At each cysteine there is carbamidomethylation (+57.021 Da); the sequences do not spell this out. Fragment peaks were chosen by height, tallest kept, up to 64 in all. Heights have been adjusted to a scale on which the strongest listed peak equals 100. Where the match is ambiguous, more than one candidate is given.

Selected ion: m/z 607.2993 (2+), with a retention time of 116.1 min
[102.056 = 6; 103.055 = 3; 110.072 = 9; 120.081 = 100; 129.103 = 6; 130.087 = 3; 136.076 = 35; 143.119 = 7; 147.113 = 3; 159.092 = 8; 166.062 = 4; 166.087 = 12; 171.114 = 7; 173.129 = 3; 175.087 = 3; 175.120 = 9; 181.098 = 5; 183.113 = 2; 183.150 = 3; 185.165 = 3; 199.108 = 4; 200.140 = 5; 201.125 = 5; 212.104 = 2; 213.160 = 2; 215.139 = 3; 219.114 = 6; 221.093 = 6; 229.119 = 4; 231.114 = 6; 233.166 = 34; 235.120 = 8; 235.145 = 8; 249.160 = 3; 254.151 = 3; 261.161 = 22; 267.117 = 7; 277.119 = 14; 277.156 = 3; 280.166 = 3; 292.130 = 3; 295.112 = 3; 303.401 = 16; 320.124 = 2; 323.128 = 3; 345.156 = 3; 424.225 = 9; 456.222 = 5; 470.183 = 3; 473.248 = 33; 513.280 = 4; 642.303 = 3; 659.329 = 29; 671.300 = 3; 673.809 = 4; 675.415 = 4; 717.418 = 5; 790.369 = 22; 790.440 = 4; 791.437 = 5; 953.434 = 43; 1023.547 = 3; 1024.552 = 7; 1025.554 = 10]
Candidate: FLYMWPNSR
Assignment confidence: 0.99
Molecular formula: C58H80N14O13S
Calculated mass: 1212.5750 Da
Explained intensity: 61%
Cleavages seen: 5 of 8
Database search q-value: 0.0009
Measured neutral mass: 1212.584 Da
Order not fixed by the main ion series: F1-L2, P6-S8
Peak labels:
[102.056 = 6 unknown; 103.055 = 3 unknown; 110.072 = 9 unknown; 120.081 = 100 imm(F); 129.103 = 6 unknown; 130.087 = 3 unknown; 136.076 = 35 imm(Y); 143.119 = 7 unknown; 147.113 = 3 unknown; 159.092 = 8 imm(W); 166.062 = 4 unknown; 166.087 = 12 unknown; 171.114 = 7 unknown; 173.129 = 3 unknown; 175.087 = 3 unknown; 175.120 = 9 y1; 181.098 = 5 unknown; 183.113 = 2 unknown; 183.150 = 3 unknown; 185.165 = 3 unknown; 199.108 = 4 unknown; 200.140 = 5 unknown; 201.125 = 5 unknown; 212.104 = 2 int PN; 213.160 = 2 unknown; 215.139 = 3 unknown; 219.114 = 6 unknown; 221.093 = 6 unknown; 229.119 = 4 unknown; 231.114 = 6 unknown; 233.166 = 34 a2; 235.120 = 8 unknown; 235.145 = 8 unknown; 249.160 = 3 int LY-CO; 254.151 = 3 unknown; 261.161 = 22 b2; 267.117 = 7 int YM-CO; 277.119 = 14 unknown; 277.156 = 3 int LY; 280.166 = 3 unknown; 292.130 = 3 unknown; 295.112 = 3 int YM; 303.401 = 16 unknown; 320.124 = 2 unknown; 323.128 = 3 unknown; 345.156 = 3 unknown; 424.225 = 9 b3; 456.222 = 5 y4-NH3; 470.183 = 3 unknown; 473.248 = 33 y4; 513.280 = 4 unknown; 642.303 = 3 y5-NH3; 659.329 = 29 y5; 671.300 = 3 unknown; 673.809 = 4 unknown; 675.415 = 4 unknown; 717.418 = 5 unknown; 790.369 = 22 y6; 790.440 = 4 unknown; 791.437 = 5 unknown; 953.434 = 43 y7; 1023.547 = 3 unknown; 1024.552 = 7 unknown; 1025.554 = 10 unknown]

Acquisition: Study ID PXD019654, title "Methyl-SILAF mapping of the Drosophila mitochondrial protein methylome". The analysed material came from Drosophila melanogaster. Protease for the digest: trypsin. Fragmentation technique: HCD.